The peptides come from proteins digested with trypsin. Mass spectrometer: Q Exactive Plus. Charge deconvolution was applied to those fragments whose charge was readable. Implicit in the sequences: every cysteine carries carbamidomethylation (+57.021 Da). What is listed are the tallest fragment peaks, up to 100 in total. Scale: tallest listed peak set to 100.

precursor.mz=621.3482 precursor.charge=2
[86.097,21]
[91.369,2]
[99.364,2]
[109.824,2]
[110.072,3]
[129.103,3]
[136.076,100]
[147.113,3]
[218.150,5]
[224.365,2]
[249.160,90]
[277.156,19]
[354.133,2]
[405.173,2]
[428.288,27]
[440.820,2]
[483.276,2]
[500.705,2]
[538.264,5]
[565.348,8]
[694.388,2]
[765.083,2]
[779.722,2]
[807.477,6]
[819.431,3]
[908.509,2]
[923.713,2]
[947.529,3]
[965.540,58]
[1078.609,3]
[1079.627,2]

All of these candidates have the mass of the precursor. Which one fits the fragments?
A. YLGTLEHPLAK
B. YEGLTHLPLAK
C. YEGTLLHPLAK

Result: A, YLGTLEHPLAK.

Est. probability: 99%
Interpreted peaks: 86.097 = L/I immonium, 110.072 = H immonium, 129.103 = y1-H2O, 136.076 = Y immonium, 147.113 = y1, 218.150 = y2, 249.160 = a2, 277.156 = b2, 428.288 = y4, 483.276 = y9++, 565.348 = y5, 694.388 = y6, 807.477 = y7, 908.509 = y8, 947.529 = y9-H2O, 965.540 = y9